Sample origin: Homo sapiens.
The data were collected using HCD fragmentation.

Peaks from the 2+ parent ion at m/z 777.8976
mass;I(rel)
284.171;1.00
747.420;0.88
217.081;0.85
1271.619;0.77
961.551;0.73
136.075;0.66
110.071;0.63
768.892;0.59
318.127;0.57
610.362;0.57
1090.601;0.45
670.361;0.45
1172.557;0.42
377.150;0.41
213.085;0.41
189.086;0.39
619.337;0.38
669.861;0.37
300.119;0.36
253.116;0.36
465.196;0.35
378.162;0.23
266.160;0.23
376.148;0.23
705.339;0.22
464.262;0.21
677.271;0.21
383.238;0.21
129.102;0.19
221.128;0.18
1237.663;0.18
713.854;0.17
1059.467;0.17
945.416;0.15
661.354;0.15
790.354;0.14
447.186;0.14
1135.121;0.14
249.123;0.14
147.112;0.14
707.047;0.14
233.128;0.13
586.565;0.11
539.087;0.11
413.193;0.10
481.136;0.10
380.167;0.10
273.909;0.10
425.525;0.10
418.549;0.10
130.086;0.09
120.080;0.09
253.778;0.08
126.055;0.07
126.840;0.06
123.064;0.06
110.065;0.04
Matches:
- SETFETLHNLVHK: 0.99
Modified residues: none; Molecular formula: C69H107N19O22; Precursor mass error: -2.0 ppm; Matched intensity: 76%; Bonds covered: 10 of 12; Source protein: Protein canopy homolog 3 (CNPY3, Q9BT09); Protein positions: 127-139; Order taken from the database: S1-E2, T6-L7
Fragment assignments: 147.112 y1, 284.171 y2, 383.238 y3, 610.362 y5, 747.420 y6, 961.551 y8, 1090.601 y9, 1237.663 y10, 619.337 y10++, 669.861 y11++, 217.081 b2, 318.127 b3, 465.196 b4, 945.416 b8, 1059.467 b9, 1172.557 b10, 1271.619 b11, 129.102 y1-H2O, 130.086 y1-NH3, 266.160 y2-H2O, 661.354 y11-NH3++, 300.119 b3-H2O, 447.186 b4-H2O, 677.271 b6-H2O, 790.354 b7-H2O, 189.086 a2, 768.892 parent-H2O++, 221.128 internal TF-CO, 249.123 internal TF, 378.162 internal ETF, 464.262 internal HNLV, 110.071 Imm-H, 120.080 Imm-F, 670.361 y11++ iso1